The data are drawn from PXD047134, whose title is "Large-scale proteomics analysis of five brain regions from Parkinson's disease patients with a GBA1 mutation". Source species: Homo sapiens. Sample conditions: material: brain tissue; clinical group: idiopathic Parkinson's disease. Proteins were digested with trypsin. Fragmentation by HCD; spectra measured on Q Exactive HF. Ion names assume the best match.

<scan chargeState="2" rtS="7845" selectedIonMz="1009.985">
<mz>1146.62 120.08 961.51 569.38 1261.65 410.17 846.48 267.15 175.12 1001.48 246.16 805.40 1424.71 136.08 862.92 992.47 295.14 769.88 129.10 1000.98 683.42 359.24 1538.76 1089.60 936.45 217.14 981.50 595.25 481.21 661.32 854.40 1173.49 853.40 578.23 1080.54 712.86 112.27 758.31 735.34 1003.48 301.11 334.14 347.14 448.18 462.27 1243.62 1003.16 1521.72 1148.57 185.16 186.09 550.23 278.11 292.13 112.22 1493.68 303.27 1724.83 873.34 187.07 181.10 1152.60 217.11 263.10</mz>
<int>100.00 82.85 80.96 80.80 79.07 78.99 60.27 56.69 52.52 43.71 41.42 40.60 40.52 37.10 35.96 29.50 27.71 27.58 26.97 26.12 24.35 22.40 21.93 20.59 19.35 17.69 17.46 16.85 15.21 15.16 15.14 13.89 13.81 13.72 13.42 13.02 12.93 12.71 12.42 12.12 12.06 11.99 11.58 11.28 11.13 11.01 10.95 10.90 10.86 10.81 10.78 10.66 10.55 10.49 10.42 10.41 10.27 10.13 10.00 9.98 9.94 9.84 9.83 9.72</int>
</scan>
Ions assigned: y1 = 175.12, y2 = 246.16, y3 = 359.24, y5 = 569.38, y6 = 683.42, y7 = 846.48, y8 = 961.51, y9 = 1089.60, y10 = 1146.62, y11 = 1261.65, y12 = 1424.71, y12²⁺ = 712.86, y13 = 1538.76, y13²⁺ = 769.88, y14²⁺ = 805.40, y15 = 1724.83, y15²⁺ = 862.92, y16²⁺ = 936.45, b2 = 295.14, b3 = 410.17, b4 = 481.21, b5 = 595.25, b6 = 758.31, b7 = 873.34, b10 = 1173.49, y13-NH3 = 1521.72, y15-NH3²⁺ = 854.40, b5-NH3 = 578.23, a2 = 267.15, precursor-H2O²⁺ = 1000.98, precursor-NH3²⁺ = 1001.48, int AN = 186.09, int DA = 187.07, int FD = 263.10, int NY = 278.11, int DAN = 301.11, int FDA = 334.14, int FDAN = 448.18, imm F = 120.08, imm Y = 136.08
Likeliest peptide: FFDANYDGKDYNPLLAR
Posterior probability: 0.99
Alternatives: none
Elemental formula: C93H131N23O28; Backbone bonds with an ion: 15 of 16; Source protein: Microtubule-associated protein RP/EB family member 3 (MAPRE3, Q9UPY8); Location: 114-130